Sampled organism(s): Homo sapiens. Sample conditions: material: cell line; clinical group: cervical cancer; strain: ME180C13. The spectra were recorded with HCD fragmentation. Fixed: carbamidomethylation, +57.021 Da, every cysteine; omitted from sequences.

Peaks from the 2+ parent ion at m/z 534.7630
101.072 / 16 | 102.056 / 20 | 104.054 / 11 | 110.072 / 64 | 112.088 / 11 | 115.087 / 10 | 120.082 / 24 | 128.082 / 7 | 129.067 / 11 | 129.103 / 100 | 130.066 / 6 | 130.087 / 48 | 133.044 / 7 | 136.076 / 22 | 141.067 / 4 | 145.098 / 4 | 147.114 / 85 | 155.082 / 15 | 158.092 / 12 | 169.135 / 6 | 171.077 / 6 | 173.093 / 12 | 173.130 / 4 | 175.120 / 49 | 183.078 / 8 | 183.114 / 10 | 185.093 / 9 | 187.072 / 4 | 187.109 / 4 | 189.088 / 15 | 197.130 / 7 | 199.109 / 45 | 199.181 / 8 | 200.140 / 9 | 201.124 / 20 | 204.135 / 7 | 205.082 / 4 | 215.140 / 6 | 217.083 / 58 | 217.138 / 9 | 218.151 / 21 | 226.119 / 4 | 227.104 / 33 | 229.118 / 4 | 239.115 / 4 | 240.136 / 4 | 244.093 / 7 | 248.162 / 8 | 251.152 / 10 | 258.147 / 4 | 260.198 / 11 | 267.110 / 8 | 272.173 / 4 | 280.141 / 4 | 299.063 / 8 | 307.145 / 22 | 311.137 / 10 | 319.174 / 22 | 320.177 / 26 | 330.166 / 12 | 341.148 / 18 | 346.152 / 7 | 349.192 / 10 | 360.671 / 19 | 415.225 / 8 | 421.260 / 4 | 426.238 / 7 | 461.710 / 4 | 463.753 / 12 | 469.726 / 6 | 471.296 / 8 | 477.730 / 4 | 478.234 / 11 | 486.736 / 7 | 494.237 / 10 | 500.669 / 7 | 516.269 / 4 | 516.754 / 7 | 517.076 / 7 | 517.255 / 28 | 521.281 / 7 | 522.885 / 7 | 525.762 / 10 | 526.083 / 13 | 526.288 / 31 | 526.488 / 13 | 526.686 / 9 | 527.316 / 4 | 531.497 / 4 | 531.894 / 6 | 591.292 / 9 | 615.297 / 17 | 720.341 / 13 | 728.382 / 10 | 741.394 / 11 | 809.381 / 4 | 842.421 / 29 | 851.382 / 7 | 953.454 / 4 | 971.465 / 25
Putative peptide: PENLHEMAK, probability 99%
Theoretical neutral mass: 1067.5070 Da; Explained intensity: 46%; Order not fixed by the main ion series: none
Ion assignments: 102.056 (immonium E) | 104.054 (immonium M) | 110.072 (immonium H) | 129.103 (y1-H2O) | 130.087 (y1-NH3) | 147.114 (y1) | 199.109 (a2) | 200.140 (y2-H2O) | 201.124 (y2-NH3) | 218.151 (y2) | 227.104 (b2) | 341.148 (b3) | 349.192 (y3) | 360.671 (b6++) | 461.710 (b8++) | 478.234 (y4) | 494.237 (int. ENLH) | 525.762 (p-H2O++) | 591.292 (b5) | 615.297 (y5) | 720.341 (b6) | 728.382 (y6) | 842.421 (y7) | 851.382 (b7) | 953.454 (y8-H2O) | 971.465 (y8)